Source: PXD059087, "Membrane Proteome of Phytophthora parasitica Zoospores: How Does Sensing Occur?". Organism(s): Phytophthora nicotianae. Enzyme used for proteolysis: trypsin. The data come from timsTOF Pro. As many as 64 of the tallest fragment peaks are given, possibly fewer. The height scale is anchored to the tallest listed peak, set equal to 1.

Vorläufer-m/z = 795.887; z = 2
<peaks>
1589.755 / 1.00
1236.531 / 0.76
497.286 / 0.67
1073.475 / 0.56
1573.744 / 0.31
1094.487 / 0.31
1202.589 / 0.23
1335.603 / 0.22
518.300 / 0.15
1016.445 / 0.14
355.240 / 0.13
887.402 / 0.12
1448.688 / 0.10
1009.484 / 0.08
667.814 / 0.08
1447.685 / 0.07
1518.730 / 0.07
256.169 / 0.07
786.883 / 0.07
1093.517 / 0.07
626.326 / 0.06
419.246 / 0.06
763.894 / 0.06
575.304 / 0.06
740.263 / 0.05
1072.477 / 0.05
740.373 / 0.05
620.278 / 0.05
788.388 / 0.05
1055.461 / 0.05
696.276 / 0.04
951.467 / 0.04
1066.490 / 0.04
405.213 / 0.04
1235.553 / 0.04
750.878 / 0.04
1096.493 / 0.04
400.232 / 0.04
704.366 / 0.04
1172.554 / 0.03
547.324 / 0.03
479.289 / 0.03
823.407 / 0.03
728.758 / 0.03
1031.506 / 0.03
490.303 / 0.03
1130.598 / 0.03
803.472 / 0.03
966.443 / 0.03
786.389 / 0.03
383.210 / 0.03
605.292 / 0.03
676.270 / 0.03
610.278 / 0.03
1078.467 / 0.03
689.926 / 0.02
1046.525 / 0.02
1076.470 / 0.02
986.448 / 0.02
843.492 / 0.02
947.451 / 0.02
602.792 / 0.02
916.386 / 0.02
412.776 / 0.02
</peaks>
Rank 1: AALVYGQ[Deamidated]M[Oxidation]NEPPGAR - firm, 99%
Chemical formula: C68H107N19O23S
Monoisotopic mass: 1589.7508 Da
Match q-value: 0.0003
Species: Phytophthora nicotianae
Observed mass: 1589.759 Da
Order not fixed by the main ion series: P12-R15
Peaks accounted for: y4 (400.23) | y5 (497.29) | y6 (626.33) | y7 (740.37) | y8 (887.40) | y9 (1016.45) | y10 (1073.48) | y11 (1236.53) | y12 (1335.60) | y13 (1448.69) | b3 (256.17) | b4 (355.24) | b5 (518.30) | b7 (704.37) | b10 (1094.49) | y4-NH3 (383.21) | y8-CH4SO (823.41) | y10-H2O (1055.46) | b10-H2O (1076.47) | a5 (490.30) | a10 (1066.49) | precursor-H2O^2+ (786.88)